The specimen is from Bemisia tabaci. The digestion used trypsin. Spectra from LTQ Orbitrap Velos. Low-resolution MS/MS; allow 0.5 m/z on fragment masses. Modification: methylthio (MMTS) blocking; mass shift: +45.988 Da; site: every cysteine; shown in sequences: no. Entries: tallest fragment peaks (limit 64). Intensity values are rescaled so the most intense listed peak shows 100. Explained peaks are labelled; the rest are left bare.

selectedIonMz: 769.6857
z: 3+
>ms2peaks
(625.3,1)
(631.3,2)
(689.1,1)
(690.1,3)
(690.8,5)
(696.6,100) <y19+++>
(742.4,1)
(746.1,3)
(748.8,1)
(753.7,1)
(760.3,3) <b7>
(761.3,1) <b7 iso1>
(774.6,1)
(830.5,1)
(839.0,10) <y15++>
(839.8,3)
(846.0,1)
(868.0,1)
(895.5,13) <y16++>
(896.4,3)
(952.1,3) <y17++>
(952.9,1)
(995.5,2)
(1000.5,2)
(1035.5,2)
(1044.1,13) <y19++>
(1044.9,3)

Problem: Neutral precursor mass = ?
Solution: Mass (neutral) 2306.035 Da, computed as (m/z − 1.00728) × 3.

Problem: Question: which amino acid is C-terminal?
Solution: Arginine, R.

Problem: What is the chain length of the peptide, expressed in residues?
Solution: A total of 21 residues.

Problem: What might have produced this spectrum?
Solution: ACPSLLEGIQVDCYGGHSPLR
Reliability: 99%

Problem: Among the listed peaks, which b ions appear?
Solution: b7.

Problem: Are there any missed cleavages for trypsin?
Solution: There are none.

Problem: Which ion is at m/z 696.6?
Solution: Identity of m/z 696.6: y19+++ - the last 19 residues (PSLLEGIQVDCYGGHSPLR), charge 3+.

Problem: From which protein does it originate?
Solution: Ribosome-recycling factor, mitochondrial (BEMITA_LOCUS4707, A0A9P0C8Z1), residues 51 to 71.